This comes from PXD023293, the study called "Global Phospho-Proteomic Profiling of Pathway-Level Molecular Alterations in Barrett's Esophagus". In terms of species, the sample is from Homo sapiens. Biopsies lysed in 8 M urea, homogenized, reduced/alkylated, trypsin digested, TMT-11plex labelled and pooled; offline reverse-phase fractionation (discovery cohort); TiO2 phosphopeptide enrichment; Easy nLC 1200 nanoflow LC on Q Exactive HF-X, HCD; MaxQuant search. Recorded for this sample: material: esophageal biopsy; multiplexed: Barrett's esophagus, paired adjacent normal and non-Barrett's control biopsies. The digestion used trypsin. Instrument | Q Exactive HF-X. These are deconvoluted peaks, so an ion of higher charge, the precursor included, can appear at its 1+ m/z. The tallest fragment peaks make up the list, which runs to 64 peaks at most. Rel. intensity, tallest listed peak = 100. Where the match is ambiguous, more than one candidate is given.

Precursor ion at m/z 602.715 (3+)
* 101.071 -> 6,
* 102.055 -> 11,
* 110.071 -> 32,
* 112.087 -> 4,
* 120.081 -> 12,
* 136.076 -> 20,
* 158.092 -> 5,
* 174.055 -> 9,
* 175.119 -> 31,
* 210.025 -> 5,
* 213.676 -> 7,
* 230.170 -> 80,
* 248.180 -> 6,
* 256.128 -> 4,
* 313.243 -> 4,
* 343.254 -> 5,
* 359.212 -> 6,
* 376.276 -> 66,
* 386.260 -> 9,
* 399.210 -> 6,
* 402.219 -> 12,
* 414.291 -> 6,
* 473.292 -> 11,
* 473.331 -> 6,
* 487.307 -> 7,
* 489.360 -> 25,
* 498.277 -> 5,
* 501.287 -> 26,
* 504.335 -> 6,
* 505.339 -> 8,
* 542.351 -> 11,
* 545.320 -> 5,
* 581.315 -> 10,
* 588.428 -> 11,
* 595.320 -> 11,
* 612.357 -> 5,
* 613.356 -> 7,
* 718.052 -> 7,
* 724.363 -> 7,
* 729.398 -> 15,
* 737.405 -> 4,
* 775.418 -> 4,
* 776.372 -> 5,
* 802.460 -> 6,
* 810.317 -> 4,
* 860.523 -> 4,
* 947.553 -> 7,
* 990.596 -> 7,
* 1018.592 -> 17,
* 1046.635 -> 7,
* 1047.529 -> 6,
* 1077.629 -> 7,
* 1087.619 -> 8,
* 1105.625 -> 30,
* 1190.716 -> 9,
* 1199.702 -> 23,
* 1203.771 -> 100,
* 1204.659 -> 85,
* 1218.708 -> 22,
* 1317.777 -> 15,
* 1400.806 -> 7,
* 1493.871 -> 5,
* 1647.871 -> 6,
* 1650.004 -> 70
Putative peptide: (+229.16)-EK(+229.16)GSSASLVLK(+229.16)
P(correct): 99%
Modifications: a TMT 6/10/11-plex tag on the N-terminus, a TMT 6/10/11-plex tag on K2 and a TMT 6/10/11-plex tag on K11
Formula: C72[13C]12H147N16[15N]3O23
Calculated mass: 1805.1231 Da
Share of listed intensity explained: 36%
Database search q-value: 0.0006
Protein: Solute carrier family 25 member 3 (SLC25A3, Q00325)
Protein's organism: Homo sapiens
Observed mass: 1805.123 Da
Peak assignments: whole tag = 230.170, y1 = 376.276, b7 = 1105.625, b6-NH3^2+ = 501.287, y2 = 489.360, b8 = 1218.708, b6 = 1018.592, b9 = 1317.777, Imm-E = 102.055, y3 = 588.428, a8 = 1190.716, y5-NH3^2+ = 386.260, b7-H2O = 1087.619, b5 = 947.553, a6 = 990.596, a7 = 1077.629, b1 = 359.212, b4 = 860.523